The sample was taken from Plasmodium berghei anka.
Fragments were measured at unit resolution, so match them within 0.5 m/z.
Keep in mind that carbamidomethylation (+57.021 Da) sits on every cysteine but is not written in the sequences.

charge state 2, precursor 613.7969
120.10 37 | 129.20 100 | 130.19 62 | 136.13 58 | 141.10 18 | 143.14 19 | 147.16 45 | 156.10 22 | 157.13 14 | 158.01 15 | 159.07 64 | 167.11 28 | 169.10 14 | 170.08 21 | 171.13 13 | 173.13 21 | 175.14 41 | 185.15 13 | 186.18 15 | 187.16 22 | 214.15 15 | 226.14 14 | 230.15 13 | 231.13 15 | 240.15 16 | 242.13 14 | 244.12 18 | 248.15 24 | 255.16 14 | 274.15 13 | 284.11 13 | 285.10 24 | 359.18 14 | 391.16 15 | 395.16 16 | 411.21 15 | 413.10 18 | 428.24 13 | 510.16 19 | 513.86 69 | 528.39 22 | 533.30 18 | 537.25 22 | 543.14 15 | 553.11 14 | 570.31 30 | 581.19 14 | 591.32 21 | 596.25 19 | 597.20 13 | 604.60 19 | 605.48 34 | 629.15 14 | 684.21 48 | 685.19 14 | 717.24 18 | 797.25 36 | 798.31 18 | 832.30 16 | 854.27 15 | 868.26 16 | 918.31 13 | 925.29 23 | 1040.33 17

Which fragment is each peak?
147.16 -> y1, 248.15 -> y2, 537.25 -> y4, 684.21 -> y5, 797.25 -> y6, 925.29 -> y7, 1040.33 -> y8, 543.14 -> b4, 129.20 -> y1-H2O, 230.15 -> y2-H2O, 231.13 -> y2-NH3, 359.18 -> y3-H2O, 284.11 -> b2-H2O, 413.10 -> b3-NH3, 832.30 -> b6-H2O, 274.15 -> a2, 120.10 -> imm F, 685.19 -> y5 isotope, 798.31 -> y6 isotope

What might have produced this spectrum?
* WDKIFCETK (prob. 0.99)

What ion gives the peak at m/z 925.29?
The annotation at m/z 925.29 is y7, which stands for the last 7 residues (KIFCETK), charge 1+.

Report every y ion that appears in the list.
y1, y2, y4, y5, y6, y7 and y8.

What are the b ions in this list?
b4.